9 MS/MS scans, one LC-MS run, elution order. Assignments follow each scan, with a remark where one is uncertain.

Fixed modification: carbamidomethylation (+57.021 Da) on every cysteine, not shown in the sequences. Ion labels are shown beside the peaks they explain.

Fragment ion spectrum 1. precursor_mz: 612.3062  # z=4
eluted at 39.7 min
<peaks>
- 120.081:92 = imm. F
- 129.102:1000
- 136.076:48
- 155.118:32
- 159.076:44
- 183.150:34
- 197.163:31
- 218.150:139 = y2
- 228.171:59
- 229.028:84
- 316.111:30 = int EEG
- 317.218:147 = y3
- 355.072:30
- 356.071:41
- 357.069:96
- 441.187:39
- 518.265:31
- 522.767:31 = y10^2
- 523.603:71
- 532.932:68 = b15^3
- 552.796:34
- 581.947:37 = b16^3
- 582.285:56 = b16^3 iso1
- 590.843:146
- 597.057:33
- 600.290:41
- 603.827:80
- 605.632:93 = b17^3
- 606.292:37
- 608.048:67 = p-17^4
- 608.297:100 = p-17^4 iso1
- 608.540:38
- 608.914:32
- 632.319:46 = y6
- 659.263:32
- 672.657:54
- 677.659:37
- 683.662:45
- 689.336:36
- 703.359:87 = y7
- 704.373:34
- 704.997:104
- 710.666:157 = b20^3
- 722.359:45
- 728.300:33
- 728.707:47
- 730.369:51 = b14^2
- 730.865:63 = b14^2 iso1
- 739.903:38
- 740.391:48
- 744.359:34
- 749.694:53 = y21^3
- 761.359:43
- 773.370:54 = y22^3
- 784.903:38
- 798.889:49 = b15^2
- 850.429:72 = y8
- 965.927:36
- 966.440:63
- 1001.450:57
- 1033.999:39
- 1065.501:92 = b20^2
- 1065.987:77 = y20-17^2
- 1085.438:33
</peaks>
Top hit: KAVTQKGNAM(+15.99)VEEGHFAAEDVKA
Probability: 90%
Neutral mass: 2445.196 Da

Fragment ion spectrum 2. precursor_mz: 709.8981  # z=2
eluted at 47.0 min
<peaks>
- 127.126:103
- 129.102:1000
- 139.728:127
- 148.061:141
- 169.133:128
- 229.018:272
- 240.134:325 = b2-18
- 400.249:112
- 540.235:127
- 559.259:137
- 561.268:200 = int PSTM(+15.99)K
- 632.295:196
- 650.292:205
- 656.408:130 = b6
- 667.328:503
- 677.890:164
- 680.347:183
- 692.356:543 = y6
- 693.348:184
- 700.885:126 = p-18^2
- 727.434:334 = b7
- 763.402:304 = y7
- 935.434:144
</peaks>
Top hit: KEITALAPSTM(+15.99)KI
Probability: 60%
Neutral mass: 1417.782 Da

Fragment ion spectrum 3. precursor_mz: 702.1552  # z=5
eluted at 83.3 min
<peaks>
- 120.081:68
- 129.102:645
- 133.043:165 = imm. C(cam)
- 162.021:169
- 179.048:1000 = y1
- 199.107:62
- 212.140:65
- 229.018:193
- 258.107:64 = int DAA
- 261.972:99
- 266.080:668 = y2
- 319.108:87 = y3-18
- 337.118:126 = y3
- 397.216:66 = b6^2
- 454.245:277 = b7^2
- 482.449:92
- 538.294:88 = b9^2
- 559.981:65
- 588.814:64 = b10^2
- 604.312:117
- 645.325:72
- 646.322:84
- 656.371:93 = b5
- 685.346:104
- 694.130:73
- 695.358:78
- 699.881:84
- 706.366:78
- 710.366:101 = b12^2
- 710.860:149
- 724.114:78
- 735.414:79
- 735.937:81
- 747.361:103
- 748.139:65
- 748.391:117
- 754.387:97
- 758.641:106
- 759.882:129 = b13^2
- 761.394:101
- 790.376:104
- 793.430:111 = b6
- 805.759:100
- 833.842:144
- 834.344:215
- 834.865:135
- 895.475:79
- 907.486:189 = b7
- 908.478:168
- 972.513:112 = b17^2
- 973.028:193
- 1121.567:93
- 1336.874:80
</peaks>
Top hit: KWIDIHNPATNEVIGRVPQATKAEMDAAIASC
Probability: 90%
Neutral mass: 3505.740 Da

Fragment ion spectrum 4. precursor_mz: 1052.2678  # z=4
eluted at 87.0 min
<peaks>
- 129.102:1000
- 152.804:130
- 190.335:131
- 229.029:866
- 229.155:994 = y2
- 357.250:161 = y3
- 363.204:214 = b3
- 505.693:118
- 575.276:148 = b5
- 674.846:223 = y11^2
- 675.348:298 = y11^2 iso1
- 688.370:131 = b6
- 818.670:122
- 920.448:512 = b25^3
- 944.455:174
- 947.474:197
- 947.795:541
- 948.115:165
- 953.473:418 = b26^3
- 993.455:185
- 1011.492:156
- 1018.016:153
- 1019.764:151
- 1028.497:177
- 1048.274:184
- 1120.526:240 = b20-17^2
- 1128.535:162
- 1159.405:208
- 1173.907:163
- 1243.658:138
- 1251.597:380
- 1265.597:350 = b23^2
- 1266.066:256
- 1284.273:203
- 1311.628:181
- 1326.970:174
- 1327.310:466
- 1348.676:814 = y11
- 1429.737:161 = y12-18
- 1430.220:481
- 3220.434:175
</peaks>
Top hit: KFSPDLWGVSVCTVDGQRHSTGDTKVPFCLQSCVKPL
Probability: 60%
Neutral mass: 4205.042 Da

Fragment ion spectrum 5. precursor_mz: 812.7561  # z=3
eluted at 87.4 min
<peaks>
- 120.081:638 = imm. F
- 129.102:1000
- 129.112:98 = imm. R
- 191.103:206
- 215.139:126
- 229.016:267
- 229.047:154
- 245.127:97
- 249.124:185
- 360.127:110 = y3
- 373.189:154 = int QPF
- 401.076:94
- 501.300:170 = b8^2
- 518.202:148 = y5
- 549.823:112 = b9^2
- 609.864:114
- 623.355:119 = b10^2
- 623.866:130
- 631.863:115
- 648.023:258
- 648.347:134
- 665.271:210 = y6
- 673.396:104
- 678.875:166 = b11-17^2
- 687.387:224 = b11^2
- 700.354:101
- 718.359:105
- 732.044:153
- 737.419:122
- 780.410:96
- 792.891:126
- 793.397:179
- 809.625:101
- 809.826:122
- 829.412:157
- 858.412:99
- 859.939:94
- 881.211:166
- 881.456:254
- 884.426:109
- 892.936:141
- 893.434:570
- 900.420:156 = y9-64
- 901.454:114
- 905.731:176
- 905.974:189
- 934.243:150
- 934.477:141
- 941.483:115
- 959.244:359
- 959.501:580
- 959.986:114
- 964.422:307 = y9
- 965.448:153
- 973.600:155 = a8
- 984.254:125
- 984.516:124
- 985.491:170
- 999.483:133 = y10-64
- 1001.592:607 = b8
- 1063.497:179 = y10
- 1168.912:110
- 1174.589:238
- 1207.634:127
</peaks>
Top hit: KIQRFLSQPFQVAEVFTGHM(+15.99)G
Probability: 90%
Neutral mass: 2435.246 Da

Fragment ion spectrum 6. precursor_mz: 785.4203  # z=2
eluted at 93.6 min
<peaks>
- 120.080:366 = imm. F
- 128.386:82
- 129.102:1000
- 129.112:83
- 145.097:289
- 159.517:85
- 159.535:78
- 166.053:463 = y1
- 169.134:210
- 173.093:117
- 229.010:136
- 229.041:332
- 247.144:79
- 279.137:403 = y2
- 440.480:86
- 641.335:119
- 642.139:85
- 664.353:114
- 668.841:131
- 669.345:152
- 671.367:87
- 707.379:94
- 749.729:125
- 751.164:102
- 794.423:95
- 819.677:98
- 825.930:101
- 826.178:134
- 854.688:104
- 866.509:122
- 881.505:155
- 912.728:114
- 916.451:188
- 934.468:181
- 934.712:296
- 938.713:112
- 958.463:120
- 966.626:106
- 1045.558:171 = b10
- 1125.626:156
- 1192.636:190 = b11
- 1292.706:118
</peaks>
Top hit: KLYSPSQIGAFVLM(+15.99)
Probability: 90%
Neutral mass: 1568.826 Da

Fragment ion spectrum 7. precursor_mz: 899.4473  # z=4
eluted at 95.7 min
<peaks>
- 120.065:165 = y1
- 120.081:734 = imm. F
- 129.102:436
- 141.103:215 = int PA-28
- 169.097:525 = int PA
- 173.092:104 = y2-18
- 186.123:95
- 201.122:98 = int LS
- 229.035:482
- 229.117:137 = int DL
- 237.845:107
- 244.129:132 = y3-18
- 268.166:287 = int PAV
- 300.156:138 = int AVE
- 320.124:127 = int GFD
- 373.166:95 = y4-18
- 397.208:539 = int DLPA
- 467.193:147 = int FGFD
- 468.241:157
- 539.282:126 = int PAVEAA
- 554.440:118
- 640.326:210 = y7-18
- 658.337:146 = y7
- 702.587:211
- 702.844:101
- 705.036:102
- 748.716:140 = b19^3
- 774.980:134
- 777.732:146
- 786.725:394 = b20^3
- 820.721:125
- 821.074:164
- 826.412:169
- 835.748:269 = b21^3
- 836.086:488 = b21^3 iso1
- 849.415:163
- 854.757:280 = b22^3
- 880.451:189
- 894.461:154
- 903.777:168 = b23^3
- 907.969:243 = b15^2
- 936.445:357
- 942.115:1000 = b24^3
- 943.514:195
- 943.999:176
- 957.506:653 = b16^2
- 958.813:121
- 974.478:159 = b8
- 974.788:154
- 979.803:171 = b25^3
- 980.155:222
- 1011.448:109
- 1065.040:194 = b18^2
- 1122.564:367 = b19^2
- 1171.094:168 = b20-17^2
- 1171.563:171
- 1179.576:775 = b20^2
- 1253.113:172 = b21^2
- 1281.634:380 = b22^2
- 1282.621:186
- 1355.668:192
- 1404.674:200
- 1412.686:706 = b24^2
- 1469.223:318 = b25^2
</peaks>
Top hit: KAAMRETWLSENQRLVSQDNFGFDLPAVEAAT
Probability: 90%
Neutral mass: 3593.760 Da

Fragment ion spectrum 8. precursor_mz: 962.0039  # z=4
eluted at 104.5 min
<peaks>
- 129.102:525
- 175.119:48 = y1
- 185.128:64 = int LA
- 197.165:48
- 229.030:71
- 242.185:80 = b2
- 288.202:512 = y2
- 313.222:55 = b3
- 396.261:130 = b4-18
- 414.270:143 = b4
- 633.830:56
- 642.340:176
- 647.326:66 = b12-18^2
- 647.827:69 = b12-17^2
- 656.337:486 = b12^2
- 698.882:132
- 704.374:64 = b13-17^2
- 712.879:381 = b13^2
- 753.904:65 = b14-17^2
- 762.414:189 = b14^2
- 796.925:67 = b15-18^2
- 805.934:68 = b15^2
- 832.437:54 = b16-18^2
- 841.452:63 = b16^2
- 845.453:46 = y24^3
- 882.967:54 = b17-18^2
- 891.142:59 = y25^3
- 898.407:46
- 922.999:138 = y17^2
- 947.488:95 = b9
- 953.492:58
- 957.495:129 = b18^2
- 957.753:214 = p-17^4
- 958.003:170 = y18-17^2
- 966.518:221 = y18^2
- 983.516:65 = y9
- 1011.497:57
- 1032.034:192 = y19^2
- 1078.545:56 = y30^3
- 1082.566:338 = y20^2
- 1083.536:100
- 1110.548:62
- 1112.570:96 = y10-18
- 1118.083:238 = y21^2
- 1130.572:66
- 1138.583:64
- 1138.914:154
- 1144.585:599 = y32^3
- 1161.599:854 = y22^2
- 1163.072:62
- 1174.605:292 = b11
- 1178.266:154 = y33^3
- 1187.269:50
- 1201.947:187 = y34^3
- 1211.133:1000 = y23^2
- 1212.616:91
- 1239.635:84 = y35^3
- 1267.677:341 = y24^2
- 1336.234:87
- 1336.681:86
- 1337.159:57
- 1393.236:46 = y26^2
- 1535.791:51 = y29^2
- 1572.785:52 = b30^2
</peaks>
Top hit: KLATPTYGDLNHLVSATMSGVTTSLRFPGQLNADLR
Probability: 99%
Neutral mass: 3843.986 Da

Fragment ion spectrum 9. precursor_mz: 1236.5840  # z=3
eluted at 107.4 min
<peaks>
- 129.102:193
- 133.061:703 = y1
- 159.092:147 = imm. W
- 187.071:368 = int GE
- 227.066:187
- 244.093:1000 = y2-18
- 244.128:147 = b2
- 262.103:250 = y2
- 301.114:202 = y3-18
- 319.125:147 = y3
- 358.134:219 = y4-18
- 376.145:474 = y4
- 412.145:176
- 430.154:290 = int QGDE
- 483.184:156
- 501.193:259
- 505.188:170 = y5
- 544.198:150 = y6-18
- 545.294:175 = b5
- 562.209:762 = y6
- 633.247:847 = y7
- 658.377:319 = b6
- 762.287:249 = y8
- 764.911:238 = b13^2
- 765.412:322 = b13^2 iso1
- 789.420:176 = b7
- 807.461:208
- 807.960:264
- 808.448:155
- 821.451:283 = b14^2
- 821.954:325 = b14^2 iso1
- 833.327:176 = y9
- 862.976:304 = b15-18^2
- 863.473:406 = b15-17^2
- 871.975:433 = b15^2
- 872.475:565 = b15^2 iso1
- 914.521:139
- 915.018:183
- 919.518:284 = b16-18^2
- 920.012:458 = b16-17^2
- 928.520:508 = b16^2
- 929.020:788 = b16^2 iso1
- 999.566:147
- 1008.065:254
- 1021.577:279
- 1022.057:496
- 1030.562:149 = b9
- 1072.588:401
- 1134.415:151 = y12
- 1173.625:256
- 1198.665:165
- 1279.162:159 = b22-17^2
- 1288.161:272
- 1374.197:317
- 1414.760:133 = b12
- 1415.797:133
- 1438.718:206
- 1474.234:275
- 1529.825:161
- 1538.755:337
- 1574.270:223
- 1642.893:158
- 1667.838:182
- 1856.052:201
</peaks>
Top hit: KDSTLIMQLLRDNLTLWTSDTQGDEAEAGEGGEN
Probability: 99%
Neutral mass: 3706.730 Da

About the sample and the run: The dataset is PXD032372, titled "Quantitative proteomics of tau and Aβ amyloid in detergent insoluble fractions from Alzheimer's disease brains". The sample originates from Homo sapiens. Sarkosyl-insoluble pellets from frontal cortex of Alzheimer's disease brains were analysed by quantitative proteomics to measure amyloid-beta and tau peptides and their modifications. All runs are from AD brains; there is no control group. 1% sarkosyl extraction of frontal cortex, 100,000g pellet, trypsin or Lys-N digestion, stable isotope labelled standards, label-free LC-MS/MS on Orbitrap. Experimental condition: material: frontal cortex; clinical group: Alzheimer's disease. Proteins were cut into peptides with Lys-N. MS/MS on Orbitrap Eclipse, fragmentation by HCD.